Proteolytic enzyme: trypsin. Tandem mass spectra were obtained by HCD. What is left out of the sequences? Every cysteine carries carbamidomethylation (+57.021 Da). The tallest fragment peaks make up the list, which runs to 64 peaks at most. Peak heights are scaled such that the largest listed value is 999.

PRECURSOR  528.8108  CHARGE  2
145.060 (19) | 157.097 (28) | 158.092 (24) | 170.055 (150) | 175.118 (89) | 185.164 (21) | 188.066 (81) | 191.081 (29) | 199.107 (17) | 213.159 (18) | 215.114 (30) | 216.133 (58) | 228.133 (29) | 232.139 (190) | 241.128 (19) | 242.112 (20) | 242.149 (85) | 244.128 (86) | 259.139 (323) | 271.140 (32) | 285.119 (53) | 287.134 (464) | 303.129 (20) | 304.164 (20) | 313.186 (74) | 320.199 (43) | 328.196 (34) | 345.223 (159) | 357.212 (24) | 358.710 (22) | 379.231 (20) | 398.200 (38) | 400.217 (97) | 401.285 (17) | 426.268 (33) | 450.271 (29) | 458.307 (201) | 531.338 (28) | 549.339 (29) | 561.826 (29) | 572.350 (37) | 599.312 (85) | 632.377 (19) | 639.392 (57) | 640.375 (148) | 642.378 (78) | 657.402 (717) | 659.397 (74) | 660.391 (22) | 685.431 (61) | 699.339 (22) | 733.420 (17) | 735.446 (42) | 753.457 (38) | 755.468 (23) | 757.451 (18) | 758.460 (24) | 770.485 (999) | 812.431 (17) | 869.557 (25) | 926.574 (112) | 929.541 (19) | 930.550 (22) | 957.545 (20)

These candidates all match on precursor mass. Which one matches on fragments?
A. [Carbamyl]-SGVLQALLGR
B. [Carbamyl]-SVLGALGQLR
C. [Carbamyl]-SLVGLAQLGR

A
Ion matches (b and y): 12 for A, 4 for B and 7 for C.

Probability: 99%
Fragment matches: int GV (157.097), y1-NH3+ (158.092), b2-H2O+ (170.055), y1+ (175.118), int VL-CO (185.164), b2+ (188.066), int VL (213.159), y2-NH3+ (215.114), y2+ (232.139), int LQ (242.149), a3+ (259.139), b3+ (287.134), int LQA (313.186), y3-NH3+ (328.196), y3+ (345.223), b4+ (400.217), int LQAL (426.268), y4+ (458.307), b6+ (599.312), y6-NH3+ (640.375), y6+ (657.402), y7-NH3+ (753.457), y7+ (770.485), y8+ (869.557), y9+ (926.574)